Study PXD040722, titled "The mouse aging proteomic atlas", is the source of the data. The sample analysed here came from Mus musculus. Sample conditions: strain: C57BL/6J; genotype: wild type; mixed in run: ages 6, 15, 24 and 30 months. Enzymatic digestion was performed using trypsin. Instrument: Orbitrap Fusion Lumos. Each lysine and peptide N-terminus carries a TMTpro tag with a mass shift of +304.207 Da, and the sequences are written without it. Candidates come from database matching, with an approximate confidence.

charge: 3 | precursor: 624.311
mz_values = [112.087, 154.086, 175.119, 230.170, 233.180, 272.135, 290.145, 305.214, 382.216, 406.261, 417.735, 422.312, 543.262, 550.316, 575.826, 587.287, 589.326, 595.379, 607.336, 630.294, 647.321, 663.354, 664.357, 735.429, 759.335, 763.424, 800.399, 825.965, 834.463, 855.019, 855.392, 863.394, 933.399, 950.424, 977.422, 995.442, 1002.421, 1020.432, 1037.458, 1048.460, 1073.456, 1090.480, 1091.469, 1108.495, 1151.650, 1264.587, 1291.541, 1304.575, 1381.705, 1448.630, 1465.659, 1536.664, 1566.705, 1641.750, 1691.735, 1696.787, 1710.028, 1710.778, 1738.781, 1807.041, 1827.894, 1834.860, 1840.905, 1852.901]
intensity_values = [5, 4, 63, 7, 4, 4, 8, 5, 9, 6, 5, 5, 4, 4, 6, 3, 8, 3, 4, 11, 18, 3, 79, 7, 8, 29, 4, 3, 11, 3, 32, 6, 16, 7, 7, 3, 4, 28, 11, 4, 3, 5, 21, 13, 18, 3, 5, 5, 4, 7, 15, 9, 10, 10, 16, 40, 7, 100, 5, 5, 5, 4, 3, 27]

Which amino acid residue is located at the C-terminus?
R, that is, arginine.

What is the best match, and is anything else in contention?
TGSGGVASSSESNRDR, probability 99%

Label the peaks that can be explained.
175.119  y1
290.145  y2
647.321  y5
863.394  y7
950.424  y8
1037.458  y9
1108.495  y10
1264.587  y12
1465.659  y15
406.261  b1
550.316  b3
607.336  b4
664.357  b5
763.424  b6
834.463  b7
1696.787  b15
272.135  y2-H2O
543.262  y4-NH3
630.294  y5-NH3
759.335  y6-NH3
933.399  y8-NH3
1020.432  y9-NH3
1090.480  y10-H2O
1091.469  y10-NH3
1304.575  y13-NH3
1448.630  y15-NH3
589.326  b4-H2O
735.429  a6
112.087  imm R-NH3
305.214  intact tag

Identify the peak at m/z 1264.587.
m/z 1264.587: y12, the last 12 residues (GVASSSESNRDR), charge 1+.

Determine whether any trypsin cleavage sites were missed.
Yes, 1; the enzyme did not cut after R14.